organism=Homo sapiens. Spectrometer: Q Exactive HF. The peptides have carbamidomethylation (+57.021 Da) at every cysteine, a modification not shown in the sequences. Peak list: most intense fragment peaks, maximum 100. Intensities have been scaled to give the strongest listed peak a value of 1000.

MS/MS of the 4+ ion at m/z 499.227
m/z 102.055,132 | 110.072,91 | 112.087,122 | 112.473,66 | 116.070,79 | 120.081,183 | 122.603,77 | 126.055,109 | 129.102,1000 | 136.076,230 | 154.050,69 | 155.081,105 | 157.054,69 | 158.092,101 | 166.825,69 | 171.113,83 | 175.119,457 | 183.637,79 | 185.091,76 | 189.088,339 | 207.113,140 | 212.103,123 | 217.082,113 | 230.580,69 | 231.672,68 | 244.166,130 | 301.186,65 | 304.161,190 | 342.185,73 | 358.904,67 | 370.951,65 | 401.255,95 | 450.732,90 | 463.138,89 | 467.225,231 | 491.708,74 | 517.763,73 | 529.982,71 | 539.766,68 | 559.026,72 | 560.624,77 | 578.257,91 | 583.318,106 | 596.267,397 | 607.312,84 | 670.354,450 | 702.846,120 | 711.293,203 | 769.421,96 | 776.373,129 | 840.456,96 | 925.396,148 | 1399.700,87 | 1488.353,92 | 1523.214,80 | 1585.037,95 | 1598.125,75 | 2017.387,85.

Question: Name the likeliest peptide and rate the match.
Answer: SEKFGS[Phospho]PKKDVDEYER (confidence 99%)

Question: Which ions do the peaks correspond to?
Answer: {"102.055": "Imm-E", "112.087": "Imm-R-NH3", "120.081": "Imm-F", "136.076": "Imm-Y", "158.092": "y1-NH3", "175.119": "y1", "189.088": "a2", "217.082": "b2", "304.161": "y2", "467.225": "y3", "578.257": "y4-H2O", "596.267": "y4", "702.846": "y12-H3PO4++", "711.293": "y5", "776.373": "y13-H3PO4++", "925.396": "y7"}

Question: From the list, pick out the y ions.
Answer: y1, y2, y3, y4, y5 and y7.

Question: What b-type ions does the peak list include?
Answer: b2.

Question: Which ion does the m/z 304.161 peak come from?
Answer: The peak at m/z 304.161 is y2: the last 2 residues (ER), charge 1+.